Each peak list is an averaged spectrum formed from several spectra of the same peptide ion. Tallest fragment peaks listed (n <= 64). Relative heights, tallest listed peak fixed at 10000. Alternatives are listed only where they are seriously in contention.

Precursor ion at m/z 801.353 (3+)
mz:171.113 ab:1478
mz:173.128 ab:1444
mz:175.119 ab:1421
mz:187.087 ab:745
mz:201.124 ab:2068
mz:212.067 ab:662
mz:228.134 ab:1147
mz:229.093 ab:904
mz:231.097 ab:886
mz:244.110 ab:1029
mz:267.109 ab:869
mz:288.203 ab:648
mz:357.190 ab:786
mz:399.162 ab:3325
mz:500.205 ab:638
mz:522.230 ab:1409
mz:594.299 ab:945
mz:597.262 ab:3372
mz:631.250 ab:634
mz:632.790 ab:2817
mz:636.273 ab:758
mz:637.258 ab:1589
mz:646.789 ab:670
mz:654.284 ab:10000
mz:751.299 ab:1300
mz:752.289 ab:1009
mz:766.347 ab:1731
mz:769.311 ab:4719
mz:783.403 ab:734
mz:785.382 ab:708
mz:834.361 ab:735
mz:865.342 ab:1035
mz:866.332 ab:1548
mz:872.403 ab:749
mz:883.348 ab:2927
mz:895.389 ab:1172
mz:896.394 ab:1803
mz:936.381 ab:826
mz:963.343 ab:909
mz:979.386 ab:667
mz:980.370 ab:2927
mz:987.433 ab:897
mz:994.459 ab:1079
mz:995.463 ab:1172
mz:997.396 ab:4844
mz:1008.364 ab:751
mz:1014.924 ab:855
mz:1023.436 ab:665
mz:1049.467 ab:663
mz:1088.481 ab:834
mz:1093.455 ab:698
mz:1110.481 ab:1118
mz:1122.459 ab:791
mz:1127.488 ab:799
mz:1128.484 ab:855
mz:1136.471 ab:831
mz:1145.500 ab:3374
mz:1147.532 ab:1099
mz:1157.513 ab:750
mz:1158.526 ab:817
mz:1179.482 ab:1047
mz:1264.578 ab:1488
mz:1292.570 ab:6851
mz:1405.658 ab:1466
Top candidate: LGWSQYHDTGFIDNNGPTHEN (confidence 0.99)
Intensity explained: 59%; Bond coverage: 13 of 20
Assigned peaks:
  654.284 y6
  1292.570 b11
  997.396 y9
  1145.500 b10
  597.262 y5
  399.162 y3
  980.370 y9-NH3
  637.258 y6-NH3
  1264.578 a11
  171.113 b2
  1405.658 b12
  751.299 y7-NH3
  1110.481 y10
  865.342 y8-NH3
  244.110 internal-GW
  229.093 internal-NN
  987.433 b8
  267.109 internal-HE
  1014.924 y18-NH3++
  1128.484 b10-NH3
  1088.481 b9
  1136.471 y20-NH3++
  1127.488 b10-H2O
  357.190 b3
  636.273 y6-H2O
  872.403 b7
  834.361 y15++
  1093.455 y10-NH3
  646.789 b11++
  979.386 y9-H2O
  1023.436 y18++
  500.205 y4

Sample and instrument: Biological source: Escherichia coli. Fragment ions were generated by HCD.